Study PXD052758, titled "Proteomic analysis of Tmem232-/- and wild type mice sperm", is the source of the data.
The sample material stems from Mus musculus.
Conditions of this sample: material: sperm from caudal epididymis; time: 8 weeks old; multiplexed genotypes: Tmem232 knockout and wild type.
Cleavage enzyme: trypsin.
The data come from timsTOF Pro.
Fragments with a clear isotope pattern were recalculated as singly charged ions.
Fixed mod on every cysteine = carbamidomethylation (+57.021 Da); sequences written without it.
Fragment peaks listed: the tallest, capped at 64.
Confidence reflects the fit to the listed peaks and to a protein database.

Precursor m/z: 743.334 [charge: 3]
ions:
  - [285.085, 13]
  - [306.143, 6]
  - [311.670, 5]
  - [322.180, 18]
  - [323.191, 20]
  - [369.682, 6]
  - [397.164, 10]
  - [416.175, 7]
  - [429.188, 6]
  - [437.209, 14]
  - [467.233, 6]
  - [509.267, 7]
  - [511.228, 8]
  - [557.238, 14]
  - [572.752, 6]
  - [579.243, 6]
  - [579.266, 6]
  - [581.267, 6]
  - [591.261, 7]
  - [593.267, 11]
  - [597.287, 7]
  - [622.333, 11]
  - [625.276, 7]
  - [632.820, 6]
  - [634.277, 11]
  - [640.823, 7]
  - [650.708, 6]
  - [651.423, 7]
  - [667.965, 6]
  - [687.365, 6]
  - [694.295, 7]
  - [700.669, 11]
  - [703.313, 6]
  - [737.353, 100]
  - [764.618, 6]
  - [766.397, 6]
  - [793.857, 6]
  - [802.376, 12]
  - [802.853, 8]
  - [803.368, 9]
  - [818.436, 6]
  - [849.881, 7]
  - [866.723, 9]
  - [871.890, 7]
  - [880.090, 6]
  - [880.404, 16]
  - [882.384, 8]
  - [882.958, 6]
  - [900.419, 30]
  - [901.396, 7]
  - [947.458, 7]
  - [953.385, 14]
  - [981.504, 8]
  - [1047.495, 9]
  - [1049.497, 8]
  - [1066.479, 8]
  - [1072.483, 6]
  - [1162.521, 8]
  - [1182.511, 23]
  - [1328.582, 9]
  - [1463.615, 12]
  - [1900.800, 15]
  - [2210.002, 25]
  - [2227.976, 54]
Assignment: EVVCHPSAWDFYN(deam)GKDFR
Confidence in the match: 0.98
Next best: nothing close
Modified residues: deamidation on N13 | Molecular formula: C101H138N26O30S | Theoretical neutral mass: 2226.9793 Da | Matched intensity: 41%
Assignments:
- 311.670: y5(2+)
- 397.164: internal VCH
- 437.209: y3
- 557.238: internal PSAWD
- 572.752: y9-H2O(2+)
- 591.261: b10(2+)
- 597.287: a5
- 622.333: y5
- 625.276: b5
- 634.277: y15(3+)
- 737.353: y6
- 793.857: y13-NH3(2+)
- 802.376: y13(2+)
- 880.404: b8
- 900.419: y7
- 1047.495: y8
- 1066.479: b9
- 1162.521: y9
- 1328.582: b11
- 1900.800: y15